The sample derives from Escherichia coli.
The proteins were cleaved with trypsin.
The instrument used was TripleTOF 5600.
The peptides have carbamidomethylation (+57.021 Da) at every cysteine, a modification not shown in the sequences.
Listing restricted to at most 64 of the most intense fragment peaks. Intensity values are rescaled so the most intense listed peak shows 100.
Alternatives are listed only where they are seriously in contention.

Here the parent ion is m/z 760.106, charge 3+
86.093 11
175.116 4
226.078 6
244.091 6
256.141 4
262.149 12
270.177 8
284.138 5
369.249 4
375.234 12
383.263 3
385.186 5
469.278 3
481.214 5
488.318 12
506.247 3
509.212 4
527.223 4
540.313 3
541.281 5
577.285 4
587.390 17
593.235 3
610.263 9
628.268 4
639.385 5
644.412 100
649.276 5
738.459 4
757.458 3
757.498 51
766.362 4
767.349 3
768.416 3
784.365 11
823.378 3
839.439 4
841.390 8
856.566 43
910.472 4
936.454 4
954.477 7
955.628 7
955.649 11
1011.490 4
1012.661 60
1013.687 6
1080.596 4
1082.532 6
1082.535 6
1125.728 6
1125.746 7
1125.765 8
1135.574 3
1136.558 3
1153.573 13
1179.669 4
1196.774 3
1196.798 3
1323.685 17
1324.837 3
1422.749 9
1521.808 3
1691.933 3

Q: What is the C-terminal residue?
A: R (arginine).

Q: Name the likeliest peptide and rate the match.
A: ENPWTGVGIGAAIGVVLGVLLSR, firm

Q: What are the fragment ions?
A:
y1 175.116
b2-H2O 226.078
b2 244.091
y2 262.149
internal-PW 284.138
internal-IGVV 369.249
y3 375.234
internal-PWT 385.186
y4 488.318
b4-H2O 509.212
b4 527.223
internal-PWTGV 541.281
y5 587.390
b5-H2O 610.263
b5 628.268
y6 644.412
y7 757.498
b7-H2O 766.362
b7-NH3 767.349
b7 784.365
b8-H2O 823.378
b8 841.390
y8 856.566
b9-H2O 936.454
b9 954.477
y9 955.628
b10 1011.490
y10 1012.661
b11 1082.532
y11 1125.728
b12-H2O 1135.574
b12-NH3 1136.558
b12 1153.573
y12 1196.774
b14 1323.685
y14 1324.837
b15 1422.749
b16 1521.808
b18 1691.933